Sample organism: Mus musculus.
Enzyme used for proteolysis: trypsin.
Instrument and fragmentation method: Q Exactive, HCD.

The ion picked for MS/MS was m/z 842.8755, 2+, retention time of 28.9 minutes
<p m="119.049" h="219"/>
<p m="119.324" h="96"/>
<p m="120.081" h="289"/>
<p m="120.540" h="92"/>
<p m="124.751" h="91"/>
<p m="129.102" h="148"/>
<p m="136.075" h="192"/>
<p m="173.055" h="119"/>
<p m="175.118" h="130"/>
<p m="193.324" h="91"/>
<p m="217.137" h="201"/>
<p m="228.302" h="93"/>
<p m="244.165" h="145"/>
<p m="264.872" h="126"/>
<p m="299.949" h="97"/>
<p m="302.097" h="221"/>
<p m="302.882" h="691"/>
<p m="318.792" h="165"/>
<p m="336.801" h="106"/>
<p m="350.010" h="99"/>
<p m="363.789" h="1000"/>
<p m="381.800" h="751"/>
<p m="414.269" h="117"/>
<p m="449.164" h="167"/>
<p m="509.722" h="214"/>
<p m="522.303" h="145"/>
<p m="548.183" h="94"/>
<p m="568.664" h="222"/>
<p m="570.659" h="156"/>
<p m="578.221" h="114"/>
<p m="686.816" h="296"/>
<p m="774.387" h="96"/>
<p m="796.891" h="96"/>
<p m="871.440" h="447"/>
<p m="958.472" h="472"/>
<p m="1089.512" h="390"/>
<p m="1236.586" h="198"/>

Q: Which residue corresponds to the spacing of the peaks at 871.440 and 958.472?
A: Here the gap is 87.032, a match for serine (S) with its residue mass of 87.032.

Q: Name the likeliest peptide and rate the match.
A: N(+0.98)GEFFMSPHDFVTR - confident, 98%

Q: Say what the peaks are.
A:
- y1, 175.118
- y4, 522.303
- y6, 774.387
- y7, 871.440
- y8, 958.472
- y9, 1089.512
- y10, 1236.586
- b2, 173.055
- b3, 302.097
- b4, 449.164
- b5-H2O, 578.221
- imm F, 120.081

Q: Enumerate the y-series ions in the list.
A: y1, y4, y6, y7, y8, y9 and y10.